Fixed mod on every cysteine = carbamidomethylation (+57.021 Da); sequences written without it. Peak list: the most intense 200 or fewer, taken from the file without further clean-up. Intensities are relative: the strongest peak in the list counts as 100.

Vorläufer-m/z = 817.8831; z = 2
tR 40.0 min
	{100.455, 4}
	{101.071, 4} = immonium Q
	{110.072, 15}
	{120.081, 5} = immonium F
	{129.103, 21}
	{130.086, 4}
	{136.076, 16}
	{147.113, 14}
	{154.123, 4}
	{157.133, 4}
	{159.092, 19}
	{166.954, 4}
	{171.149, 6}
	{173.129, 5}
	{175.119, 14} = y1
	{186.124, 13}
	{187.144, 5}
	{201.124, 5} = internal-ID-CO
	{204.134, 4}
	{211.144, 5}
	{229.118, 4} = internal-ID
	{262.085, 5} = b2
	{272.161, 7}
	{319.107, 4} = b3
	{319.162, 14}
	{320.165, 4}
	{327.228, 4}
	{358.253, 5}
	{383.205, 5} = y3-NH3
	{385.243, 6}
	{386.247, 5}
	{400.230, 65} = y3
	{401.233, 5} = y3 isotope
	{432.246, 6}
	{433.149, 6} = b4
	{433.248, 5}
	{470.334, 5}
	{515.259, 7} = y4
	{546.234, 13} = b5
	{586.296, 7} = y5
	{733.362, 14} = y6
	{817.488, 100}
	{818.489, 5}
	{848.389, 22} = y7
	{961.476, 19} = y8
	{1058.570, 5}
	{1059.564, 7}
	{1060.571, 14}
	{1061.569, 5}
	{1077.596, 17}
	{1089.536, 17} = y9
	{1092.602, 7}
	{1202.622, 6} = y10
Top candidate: (+43.01)-AM(+15.99)GNLQIDFADPQR (90%)
Modifications: carbamylation on the N-terminus and oxidation on M2; Molecular formula: C68H107N21O24S; Error: -0.1 ppm; Intensity explained: 38%; Protein: Guanine nucleotide-binding protein G(i) subunit alpha-2 (Gnai2, P08752); Precursor neutral mass: 1633.752 Da; Stretches of unproven order: A1-M2, P12-Q13

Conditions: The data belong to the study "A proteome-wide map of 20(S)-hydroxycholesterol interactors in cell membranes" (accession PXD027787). This one is from Mus musculus. Recorded for this sample: strain: NIH3T3; material: cell lysate; extract: biotinylated 20(S)-hydroxycholesterol probe pulldown. Protease: trypsin. The data were collected using HCD fragmentation.